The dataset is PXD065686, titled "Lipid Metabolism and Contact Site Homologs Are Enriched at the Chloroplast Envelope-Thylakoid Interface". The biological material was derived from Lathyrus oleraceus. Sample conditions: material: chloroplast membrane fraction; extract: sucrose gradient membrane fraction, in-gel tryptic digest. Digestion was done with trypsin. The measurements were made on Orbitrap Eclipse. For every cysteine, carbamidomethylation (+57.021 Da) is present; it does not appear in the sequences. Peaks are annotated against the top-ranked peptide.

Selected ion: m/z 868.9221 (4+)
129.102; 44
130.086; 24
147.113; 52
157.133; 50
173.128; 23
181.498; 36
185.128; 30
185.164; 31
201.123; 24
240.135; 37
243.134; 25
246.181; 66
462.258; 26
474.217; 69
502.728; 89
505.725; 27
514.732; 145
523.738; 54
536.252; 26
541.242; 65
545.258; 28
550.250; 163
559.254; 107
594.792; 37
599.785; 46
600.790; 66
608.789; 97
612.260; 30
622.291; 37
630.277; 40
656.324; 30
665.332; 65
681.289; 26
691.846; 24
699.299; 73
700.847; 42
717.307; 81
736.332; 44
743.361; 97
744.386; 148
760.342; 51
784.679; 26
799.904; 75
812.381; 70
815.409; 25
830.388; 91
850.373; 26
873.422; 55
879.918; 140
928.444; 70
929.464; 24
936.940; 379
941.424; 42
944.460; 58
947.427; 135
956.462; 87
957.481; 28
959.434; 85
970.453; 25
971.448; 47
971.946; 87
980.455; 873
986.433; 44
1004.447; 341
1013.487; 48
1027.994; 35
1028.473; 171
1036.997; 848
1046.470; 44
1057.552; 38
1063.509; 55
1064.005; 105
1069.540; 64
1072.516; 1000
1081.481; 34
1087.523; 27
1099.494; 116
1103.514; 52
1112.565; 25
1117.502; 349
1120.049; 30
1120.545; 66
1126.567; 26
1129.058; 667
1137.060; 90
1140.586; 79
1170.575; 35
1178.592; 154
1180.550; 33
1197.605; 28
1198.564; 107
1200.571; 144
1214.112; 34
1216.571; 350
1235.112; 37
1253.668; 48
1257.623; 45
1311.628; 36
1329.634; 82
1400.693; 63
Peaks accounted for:
  980.46 y17^2
  1037.00 y18^2
  1129.06 y20^2
  936.94 y16^2
  1216.57 b12
  1117.50 b11
  1004.45 y9
  550.25 b11-18^2
  1178.59 y21^2
  514.73 b10-18^2
  1200.57 y11
  879.92 y15^2
  947.43 y8
  1099.49 b11-18
  559.25 b11^2
  1198.56 b12-18
  1064.01 y19-18^2 13C
  743.36 y13^2
  608.79 b12^2
  830.39 b8
  1137.06 b21^2
  502.73 y9^2
  971.95 y17-17^2
  959.43 b9
  717.31 b7
  799.90 y14^2
  699.30 b7-18
  812.38 b8-18
  474.22 y8^2
  246.18 y2
  1120.55 y20-17^2
  600.79 y11^2
  665.33 b13^2
  1400.69 b14
  1063.51 y19-18^2
  523.74 b10^2
  1103.51 y10
  147.11 y1
  157.13 int IA-28
  971.45 y17-18^2
  599.79 b12-18^2
  1257.62 y23^2
  736.33 y6
  129.10 y1-18
  1046.47 b10
  986.43 y9-18
  941.42 b9-18
  700.85 b14^2
  630.28 b6
  1235.11 b23^2
  622.29 y5
  240.14 b2-18
  1027.99 y18-18^2
  1214.11 y22^2
  656.32 b13-18^2
  1120.05 y20-18^2
  185.13 int IA
  612.26 b6-18
  462.26 y4
  850.37 y7
  243.13 int IE
  130.09 y1-17
  201.12 int SI
  691.85 b14-18^2
  173.13 int SI-28
Peptide matches:
- EKGEDASIESAVIAISNCLREPVGPNNCSEVK	99%
Chemical formula: C143H238N42O54S2; Share of listed intensity explained: 74%; Bond coverage: 24 of 31; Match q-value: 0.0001; Protein: TPM domain-containing protein (KIW84_061990, A0A9D5A330); Residues: 211-242; Neutral mass: 3471.659 Da; Order not fixed by the main ion series: E1-A6, R20-E21, S29-E30